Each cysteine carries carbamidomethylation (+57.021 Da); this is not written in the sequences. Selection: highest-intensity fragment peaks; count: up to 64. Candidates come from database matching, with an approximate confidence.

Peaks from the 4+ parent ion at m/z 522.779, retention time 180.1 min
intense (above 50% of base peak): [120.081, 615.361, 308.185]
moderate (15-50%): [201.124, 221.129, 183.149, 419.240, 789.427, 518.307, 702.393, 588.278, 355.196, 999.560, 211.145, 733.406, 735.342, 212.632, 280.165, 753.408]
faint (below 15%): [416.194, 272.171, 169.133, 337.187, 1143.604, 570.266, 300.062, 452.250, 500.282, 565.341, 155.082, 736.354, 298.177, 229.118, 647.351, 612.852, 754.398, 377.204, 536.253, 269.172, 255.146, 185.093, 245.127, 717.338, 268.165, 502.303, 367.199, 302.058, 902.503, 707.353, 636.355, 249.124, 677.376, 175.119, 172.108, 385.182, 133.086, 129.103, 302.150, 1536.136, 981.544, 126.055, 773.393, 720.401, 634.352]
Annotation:
| m/z | ion |
|---|---|
| 120.081 | immonium F |
| 615.361 | y5 |
| 308.185 | y5++ |
| 201.124 | LS internal |
| 221.129 | a2 |
| 183.149 | PL-CO internal |
| 419.240 | y3 |
| 789.427 | y7 |
| 518.307 | y4 |
| 702.393 | y6 |
| 588.278 | b7 |
| 355.196 | PLGS internal |
| 999.560 | y9 |
| 211.145 | PL internal |
| 735.342 | b8 |
| 280.165 | SPL-H2O internal |
| 416.194 | b5-H2O |
| 272.171 | y2 |
| 1143.604 | y11 |
| 570.266 | b7-H2O |
| 452.250 | PLGSP internal |
| 500.282 | y9++ |
| 155.082 | PG internal |
| 298.177 | SPL internal |
| 255.146 | y2-NH3 |
| 185.093 | SP internal |
| 245.127 | FP internal |
| 717.338 | b8-H2O |
| 268.165 | PLG internal |
| 902.503 | y8 |
| 707.353 | a8 |
| 249.124 | b2 |
| 677.376 | y13++ |
| 175.119 | y1 |
| 302.150 | PGF internal |
| 981.544 | y9-H2O |
Proposed peptide: TFGGAPGFPLGSPLSSPVFPR [99%]
Calculated monoisotopic mass: 2087.0840 Da
Explained intensity: 79%
Cleavages seen: 13 of 20
Protein match: Desmin (DES, P17661)
Taxon: Homo sapiens
Neutral mass: 2087.087 Da
Order taken from the database: T1-F2, G3-G7, P9-L10, G11-S12

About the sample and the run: The sample was obtained from Homo sapiens. Conditions of this sample: material: prostate tissue, FFPE radical prostatectomy; extract: whole cell protein extract, FASP digest; method: super-SILAC spike-in, SAX fractionation, Q Exactive. The protein sample was treated with trypsin for digestion. The technique used to fragment the peptides was HCD.